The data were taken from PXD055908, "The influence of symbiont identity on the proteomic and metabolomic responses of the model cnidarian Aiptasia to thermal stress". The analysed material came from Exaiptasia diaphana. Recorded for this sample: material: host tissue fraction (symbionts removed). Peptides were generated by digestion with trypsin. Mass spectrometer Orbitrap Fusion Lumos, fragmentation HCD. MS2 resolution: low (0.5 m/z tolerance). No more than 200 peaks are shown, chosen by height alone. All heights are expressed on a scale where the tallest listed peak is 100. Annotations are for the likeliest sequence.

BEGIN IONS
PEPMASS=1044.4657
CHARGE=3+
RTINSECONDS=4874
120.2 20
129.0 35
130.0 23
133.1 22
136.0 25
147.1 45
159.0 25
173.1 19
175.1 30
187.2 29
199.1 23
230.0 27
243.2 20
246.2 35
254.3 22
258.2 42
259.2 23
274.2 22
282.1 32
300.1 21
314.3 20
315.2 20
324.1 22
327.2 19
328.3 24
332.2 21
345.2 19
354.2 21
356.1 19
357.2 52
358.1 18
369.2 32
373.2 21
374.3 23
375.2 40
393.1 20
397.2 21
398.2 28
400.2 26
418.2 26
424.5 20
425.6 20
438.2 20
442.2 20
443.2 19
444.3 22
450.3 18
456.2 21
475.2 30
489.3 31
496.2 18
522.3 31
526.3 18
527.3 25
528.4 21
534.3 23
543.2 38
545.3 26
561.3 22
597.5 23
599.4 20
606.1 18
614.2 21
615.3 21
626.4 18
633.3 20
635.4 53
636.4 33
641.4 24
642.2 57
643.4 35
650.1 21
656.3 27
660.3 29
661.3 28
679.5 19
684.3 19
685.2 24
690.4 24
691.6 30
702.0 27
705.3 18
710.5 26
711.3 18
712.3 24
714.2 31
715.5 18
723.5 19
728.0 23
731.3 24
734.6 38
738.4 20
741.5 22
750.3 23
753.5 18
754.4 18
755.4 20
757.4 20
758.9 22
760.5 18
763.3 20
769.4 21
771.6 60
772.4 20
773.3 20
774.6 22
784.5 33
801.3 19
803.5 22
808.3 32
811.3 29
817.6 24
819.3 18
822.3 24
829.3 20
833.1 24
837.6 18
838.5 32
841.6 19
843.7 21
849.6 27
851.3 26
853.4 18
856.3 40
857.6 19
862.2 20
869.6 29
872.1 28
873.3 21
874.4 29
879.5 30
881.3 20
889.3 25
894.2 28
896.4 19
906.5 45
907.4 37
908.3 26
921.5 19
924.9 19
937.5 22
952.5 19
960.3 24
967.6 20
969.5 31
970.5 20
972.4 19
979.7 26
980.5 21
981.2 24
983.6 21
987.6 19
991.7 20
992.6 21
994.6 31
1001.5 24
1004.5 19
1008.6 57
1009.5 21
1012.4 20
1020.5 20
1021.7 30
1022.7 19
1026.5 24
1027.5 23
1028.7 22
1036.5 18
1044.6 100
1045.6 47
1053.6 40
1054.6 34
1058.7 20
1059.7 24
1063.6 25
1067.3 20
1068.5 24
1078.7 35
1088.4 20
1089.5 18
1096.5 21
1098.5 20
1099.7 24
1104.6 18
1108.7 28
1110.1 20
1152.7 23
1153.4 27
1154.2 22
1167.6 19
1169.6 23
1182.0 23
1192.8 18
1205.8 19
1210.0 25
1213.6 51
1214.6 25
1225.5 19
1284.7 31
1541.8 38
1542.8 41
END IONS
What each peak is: Imm-F (120.2), y1 (147.1), b2 (187.2), y2 or a3 (246.2), b3 (274.2), y3 (375.2), y4 (522.3), b6 (561.3), y5 (635.4), b7 (660.3), y6 (734.6), b8 (773.3), y7 (849.6), b9 (874.4), y8 (906.5), y17^2 (1008.6), y9 (1053.6), y9 13C (1054.6), y10 (1213.6), y10 13C (1214.6), y11 (1284.7), y13 (1541.8), y13 13C (1542.8)
Candidate: DASGETVLTIEGPC(+57.02)C(+57.02)PC(+57.02)AC(+57.02)FGDVLFEVK (confident)
Molecular formula: C133H207N33O46S4
Precursor error: -0.1 ppm
Share of listed intensity explained: 16%
Bond coverage: 18 of 27
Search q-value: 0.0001
From protein: Phospholipid scramblase (A0A913XFE3)
Residues: 158-185
Order not shown by the fragments: D1-A2, G4-T6, I10-E11, G12-C15, P16-C17, E26-V27